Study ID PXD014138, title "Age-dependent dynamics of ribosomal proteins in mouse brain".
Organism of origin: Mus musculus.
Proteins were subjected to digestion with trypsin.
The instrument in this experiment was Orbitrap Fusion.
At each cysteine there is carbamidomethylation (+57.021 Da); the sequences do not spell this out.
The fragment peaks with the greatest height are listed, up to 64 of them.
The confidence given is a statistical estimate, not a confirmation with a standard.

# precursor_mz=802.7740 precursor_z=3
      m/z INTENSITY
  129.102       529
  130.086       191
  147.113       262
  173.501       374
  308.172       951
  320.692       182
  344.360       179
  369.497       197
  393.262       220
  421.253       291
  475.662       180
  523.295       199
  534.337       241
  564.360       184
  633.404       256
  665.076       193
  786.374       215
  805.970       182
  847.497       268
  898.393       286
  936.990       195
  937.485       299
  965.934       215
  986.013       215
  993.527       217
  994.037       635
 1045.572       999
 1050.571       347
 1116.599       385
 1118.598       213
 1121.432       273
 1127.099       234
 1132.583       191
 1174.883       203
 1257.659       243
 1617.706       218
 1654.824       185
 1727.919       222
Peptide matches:
- LGHILVVDEADKAPTNVTCILK - 90%
Molecular formula: C106H180N28O33S
Precursor mass error: +0.6 ppm
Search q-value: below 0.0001
Protein's organism: Mus musculus
Measured neutral mass: 2405.300 Da
Order not shown by the fragments: L1-G2, V7-D8, E9-K12, P14-L21
Peak identities:
y1-H2O	129.102
y1-NH3	130.086
y1	147.113
b3	308.172
b4	421.253
y9²⁺	523.295
b5	534.337
b6	633.404
b8	847.497
y17²⁺	936.990
y17²⁺ isotope	937.485
y18²⁺	993.527
y9	1045.572
y10	1116.599
y20²⁺	1118.598